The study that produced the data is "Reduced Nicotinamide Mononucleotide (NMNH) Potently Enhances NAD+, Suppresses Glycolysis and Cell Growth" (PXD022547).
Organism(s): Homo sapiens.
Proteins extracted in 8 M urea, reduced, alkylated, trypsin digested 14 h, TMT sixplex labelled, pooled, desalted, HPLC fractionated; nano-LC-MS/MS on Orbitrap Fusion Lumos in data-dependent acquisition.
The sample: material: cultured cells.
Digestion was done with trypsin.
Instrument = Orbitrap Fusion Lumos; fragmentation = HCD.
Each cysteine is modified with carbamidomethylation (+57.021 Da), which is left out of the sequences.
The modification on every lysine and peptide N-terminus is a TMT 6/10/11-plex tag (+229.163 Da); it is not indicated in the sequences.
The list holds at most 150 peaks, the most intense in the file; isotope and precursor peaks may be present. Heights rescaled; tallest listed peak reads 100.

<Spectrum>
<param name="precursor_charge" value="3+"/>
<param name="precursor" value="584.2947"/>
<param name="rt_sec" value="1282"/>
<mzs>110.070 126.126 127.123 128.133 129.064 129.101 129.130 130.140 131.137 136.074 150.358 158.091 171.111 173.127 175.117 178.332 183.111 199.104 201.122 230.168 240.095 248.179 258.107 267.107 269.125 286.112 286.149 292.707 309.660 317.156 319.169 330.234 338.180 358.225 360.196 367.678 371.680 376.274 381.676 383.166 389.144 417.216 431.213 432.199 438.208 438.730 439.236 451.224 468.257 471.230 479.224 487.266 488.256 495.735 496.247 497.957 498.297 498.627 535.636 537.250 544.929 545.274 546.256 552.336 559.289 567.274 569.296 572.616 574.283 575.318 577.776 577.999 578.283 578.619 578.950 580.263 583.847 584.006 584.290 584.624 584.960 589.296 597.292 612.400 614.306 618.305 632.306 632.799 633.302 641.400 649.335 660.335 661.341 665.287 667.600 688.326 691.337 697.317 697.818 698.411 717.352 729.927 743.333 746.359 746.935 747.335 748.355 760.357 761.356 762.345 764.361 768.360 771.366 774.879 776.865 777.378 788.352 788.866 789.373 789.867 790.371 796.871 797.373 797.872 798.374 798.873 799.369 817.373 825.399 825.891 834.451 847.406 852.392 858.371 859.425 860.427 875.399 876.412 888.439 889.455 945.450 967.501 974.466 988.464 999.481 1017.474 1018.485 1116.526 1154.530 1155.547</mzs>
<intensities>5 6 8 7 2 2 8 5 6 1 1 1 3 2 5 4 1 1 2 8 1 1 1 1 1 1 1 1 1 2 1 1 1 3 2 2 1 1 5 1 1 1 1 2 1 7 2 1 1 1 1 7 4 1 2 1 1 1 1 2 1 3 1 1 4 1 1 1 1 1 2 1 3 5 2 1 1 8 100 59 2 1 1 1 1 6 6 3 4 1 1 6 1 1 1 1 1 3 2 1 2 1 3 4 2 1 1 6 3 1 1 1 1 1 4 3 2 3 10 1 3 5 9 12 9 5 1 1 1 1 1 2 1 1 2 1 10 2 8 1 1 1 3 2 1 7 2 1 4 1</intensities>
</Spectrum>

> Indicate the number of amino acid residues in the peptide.
13 residues.

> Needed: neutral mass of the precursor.
Evaluating 3 × (m/z − 1.00728) gives 1749.862 Da.

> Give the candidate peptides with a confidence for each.
QEMQEVQSSRSGR
Confidence: 99%

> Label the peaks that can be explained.
175.117 (y1); 319.169 (y3); 649.335 (y6); 777.378 (y7); 438.730 (y8²⁺); 567.274 (y10²⁺); 632.799 (y11²⁺); 697.317 (y12²⁺); 358.225 (b1); 487.266 (b2); 618.305 (b3); 746.359 (b4); 875.399 (b5); 974.466 (b6); 788.866 (b12²⁺); 158.091 (y1-NH3); 545.274 (y5-NH3); 632.306 (y6-NH3); 760.357 (y7-NH3); 859.425 (y8-NH3); 988.464 (y9-NH3); 1116.526 (y10-NH3); 858.371 (b5-NH3); 330.234 (a1); 847.406 (a5); 578.283 (parent-H2O³⁺); 578.619 (parent-NH3³⁺); 584.290 (parent³⁺); 389.144 (EMQ internal); 230.168 (whole tag); 126.126 (tag reporter); 127.123 (tag reporter); 128.133 (tag reporter); 129.130 (tag reporter); 130.140 (tag reporter); 131.137 (tag reporter); 439.236 (y8²⁺ iso1); 578.950 (parent-NH3³⁺ iso1); 584.624 (parent³⁺ iso1); 584.960 (parent³⁺ iso2); 633.302 (y11²⁺ iso1); 697.818 (y12²⁺ iso1); 761.356 (y7-NH3 iso1); 860.427 (y8-NH3 iso1)

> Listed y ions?
y1, y3, y6, y7, y8, y10, y11 and y12.

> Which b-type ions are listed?
b1, b2, b3, b4, b5, b6 and b12.

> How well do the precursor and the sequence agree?
Computed m/z 584.2950, giving -0.5 ppm error.